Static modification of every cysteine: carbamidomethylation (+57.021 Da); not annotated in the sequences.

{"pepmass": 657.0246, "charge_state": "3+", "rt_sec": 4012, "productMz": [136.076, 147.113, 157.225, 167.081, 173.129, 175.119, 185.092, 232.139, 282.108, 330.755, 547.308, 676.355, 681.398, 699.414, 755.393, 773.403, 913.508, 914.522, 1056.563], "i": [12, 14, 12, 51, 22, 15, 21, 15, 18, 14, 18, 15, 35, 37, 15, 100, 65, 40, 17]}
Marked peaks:
- 147.11: y1+
- 167.08: int. PS-H2O
- 185.09: int. PS
- 547.31: y5+
- 676.36: y6+
- 681.40: b7-H2O+
- 699.41: b7+
- 755.39: y7-H2O+
- 773.40: y7+
- 913.51: b9+
- 1056.56: y10+
Proposed peptide: RGLSLATVDPSVPEGTELK (90%)
Molecular formula: C85H145N23O30; Cleavages seen: 6 of 18; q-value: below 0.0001; Order not shown by the fragments: R1-T7, V8-D9, P10-V12, G15-L18

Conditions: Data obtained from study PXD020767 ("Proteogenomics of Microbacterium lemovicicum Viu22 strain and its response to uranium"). The sample under study is from Microbacterium sp. LEw-1055. The sample: strain: Viu22. Enzymatic digestion was performed using trypsin. The instrument in this experiment was Q Exactive HF.